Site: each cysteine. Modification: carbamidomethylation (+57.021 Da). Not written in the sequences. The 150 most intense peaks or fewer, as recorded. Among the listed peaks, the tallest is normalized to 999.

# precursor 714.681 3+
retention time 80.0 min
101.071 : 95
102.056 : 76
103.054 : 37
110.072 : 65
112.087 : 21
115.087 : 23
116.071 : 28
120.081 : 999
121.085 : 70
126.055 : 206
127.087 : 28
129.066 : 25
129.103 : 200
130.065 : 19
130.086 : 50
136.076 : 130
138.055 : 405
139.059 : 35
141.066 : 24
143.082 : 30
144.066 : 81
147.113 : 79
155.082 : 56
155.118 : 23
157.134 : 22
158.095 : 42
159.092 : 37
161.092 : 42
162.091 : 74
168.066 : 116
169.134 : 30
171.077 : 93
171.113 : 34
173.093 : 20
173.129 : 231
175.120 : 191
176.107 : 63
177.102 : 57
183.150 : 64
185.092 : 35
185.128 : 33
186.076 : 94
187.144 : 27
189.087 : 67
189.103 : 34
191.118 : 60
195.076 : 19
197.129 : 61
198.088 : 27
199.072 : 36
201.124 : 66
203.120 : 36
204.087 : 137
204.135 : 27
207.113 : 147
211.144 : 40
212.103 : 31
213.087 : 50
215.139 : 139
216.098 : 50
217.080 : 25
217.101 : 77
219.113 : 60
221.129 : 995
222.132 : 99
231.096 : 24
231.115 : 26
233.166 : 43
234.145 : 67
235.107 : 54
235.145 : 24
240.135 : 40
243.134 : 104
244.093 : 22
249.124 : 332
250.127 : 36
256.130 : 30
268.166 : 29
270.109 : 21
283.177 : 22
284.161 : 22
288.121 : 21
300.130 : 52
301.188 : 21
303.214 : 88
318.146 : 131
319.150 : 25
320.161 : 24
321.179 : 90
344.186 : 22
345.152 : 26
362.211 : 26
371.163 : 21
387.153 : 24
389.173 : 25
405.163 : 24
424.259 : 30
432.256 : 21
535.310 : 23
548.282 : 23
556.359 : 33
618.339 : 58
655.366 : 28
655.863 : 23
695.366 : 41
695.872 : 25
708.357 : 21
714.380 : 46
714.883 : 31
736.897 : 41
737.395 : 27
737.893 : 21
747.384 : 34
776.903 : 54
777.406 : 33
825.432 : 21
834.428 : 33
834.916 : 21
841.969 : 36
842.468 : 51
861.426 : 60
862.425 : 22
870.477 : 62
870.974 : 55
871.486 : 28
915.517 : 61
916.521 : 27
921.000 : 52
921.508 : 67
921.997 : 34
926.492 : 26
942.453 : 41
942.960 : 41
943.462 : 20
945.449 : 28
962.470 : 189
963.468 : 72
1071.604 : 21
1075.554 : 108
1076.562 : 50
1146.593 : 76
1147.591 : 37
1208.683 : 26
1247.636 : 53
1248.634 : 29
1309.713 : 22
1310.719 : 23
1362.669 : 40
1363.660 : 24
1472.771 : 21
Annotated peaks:
102.06: E immonium
112.09: R-NH3 immonium
120.08: F immonium
121.09: F immonium isotope
158.10: y1-NH3
159.09: W immonium
175.12: y1
221.13: a2
222.13: a2 isotope
231.12: b2-H2O
249.12: b2
250.13: b2 isotope
270.11: internal-DTA-H2O
288.12: internal-DTA
303.21: y2
344.19: internal-LET
362.21: b3
405.16: internal-TSTD
432.26: y3
618.34: y4
747.38: y5
861.43: y6
862.43: y6 isotope
945.45: y7-NH3
962.47: y7
963.47: y7 isotope
1075.55: y8
1076.56: y8 isotope
1146.59: y9
1147.59: y9 isotope
1247.64: y10
1248.63: y10 isotope
1362.67: y11
1363.66: y11 isotope
ID: TFLETSTDTAITNEWEKR [confident, 99%]
Mods: none
Molecular formula: C93H144N24O34
Theoretical neutral mass: 2141.0277 Da
Explained intensity: 40%
Cleavages seen: 13 of 17
From protein: FERM domain-containing protein (EPB41L3, A0ABI7W948)

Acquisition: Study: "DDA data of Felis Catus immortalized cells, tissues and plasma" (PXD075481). Source species: Felis catus. Sample conditions: material: brain tissue; health: healthy. Proteins were proteolysed with trypsin. Fragment spectra were generated by HCD and measured on Q Exactive HF.